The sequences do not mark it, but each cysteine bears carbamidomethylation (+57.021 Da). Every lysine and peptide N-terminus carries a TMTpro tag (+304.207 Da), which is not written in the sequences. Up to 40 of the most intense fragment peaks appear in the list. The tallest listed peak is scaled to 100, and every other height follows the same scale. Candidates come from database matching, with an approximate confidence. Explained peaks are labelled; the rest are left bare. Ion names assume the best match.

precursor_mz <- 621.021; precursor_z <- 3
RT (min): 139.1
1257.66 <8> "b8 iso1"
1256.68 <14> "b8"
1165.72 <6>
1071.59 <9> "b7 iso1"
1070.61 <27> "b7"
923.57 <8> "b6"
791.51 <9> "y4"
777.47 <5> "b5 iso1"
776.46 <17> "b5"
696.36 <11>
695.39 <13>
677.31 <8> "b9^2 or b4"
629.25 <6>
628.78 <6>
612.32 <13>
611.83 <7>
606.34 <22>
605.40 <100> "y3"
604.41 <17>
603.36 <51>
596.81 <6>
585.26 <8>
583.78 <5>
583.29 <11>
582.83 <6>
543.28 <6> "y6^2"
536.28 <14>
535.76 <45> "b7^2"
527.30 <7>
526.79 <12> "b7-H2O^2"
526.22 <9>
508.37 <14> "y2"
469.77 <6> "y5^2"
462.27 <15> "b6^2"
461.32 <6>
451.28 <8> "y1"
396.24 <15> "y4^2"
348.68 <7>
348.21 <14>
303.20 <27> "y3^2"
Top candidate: SLTAVFM(+15.99)WPGK (0.99)
Elemental formula: C75[13C]14H139N15[15N]4O21S; Calculated mass: 1860.0465 Da; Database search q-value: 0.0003; Source protein: Equilibrative nucleoside transporter 1 (SLC29A1, Q99808); Observed mass: 1860.041 Da; Order not fixed by the main ion series: S1-V5

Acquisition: Species sampled: Homo sapiens. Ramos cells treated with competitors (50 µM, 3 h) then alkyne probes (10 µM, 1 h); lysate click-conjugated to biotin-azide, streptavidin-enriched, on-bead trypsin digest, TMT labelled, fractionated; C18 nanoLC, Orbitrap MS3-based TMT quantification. Sample details: strain: Ramos; material: cells; extract: streptavidin enrichment of probe-labelled proteins (protein-directed ABPP); method: TMT multiplex, MS3, Orbitrap; multiplexed conditions: DMSO or competitors FWG-1A, FWG-1B, FWG-2A, FWG-2B (50 µM, 3 h) followed by alkyne probes FWG-3A, FWG-3B, FWG-4A, FWG-4B (10 µM, 1 h); fraction: 03. The sample was digested using trypsin. Fragmentation was carried out by CID. Fragment m/z values are accurate only to about 0.5.